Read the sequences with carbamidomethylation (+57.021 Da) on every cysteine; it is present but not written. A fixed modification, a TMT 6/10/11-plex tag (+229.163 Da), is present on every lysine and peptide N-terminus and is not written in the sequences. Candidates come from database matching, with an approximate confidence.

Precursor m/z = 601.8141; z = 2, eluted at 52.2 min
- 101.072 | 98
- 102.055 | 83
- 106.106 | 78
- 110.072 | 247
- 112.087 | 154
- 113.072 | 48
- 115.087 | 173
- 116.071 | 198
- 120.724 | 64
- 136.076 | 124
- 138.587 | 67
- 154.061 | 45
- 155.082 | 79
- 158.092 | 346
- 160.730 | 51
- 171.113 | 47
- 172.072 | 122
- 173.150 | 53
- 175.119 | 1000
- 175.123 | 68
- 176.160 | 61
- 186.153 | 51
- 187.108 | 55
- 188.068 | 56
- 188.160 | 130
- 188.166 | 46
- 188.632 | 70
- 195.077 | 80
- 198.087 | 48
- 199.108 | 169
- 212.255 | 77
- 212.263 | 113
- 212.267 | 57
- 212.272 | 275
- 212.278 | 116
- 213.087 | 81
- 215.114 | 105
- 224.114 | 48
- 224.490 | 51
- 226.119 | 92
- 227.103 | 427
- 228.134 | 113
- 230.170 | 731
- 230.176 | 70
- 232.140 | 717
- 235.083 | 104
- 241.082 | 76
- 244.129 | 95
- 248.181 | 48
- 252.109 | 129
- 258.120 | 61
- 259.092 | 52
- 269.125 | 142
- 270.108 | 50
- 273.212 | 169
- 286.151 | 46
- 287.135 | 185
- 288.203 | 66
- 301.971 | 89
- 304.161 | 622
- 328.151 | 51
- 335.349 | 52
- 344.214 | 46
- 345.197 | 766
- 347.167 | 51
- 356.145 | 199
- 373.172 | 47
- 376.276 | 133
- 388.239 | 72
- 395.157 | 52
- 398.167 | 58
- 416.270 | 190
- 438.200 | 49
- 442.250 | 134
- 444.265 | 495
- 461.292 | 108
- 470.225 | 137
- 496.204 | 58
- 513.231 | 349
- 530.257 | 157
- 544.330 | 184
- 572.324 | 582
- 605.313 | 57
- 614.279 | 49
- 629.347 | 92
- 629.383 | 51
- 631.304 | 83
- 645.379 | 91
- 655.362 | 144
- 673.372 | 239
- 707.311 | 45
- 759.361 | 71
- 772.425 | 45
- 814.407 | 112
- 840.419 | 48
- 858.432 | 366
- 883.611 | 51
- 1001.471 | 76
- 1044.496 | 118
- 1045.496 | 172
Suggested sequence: DVQTPEER
Certainty: 0.99
PTMs: only the fixed ones
Precursor error: -0.4 ppm
Protein: NudC domain-containing protein 1 (HSP20, Q9VYT5)
Protein positions: 260-267
Matched peaks:
* 101.07 = immonium Q
* 102.06 = immonium E
* 112.09 = immonium R-NH3
* 158.09 = y1-NH3
* 171.11 = int TP-CO
* 175.12 = y1
* 199.11 = int TP
* 227.10 = int PE
* 228.13 = int VQ
* 230.17 = cleaved tag
* 241.08 = int EE-H2O
* 259.09 = int EE
* 286.15 = y2-H2O
* 287.14 = y2-NH3
* 304.16 = y2
* 328.15 = int TPE
* 345.20 = b1
* 356.15 = int PEE
* 416.27 = a2
* 444.27 = b2
* 513.23 = y4-NH3
* 530.26 = y4
* 544.33 = a3
* 572.32 = b3
* 614.28 = y5-NH3
* 631.30 = y5
* 645.38 = a4
* 655.36 = b4-H2O
* 673.37 = b4
* 759.36 = y6
* 840.42 = y7-H2O
* 858.43 = y7

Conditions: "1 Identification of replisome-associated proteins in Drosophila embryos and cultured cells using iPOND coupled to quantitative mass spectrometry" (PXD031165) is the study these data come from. The sample originates from Drosophila melanogaster. Recorded for this sample: material: whole embryos; time: 3-5 h after egg laying (post-MZT); extract: iPOND streptavidin pull-down of EdU-labelled nascent chromatin; multiplexed conditions: EdU pulse and thymidine chase replicates. Protease used: trypsin. The fragments were produced by HCD.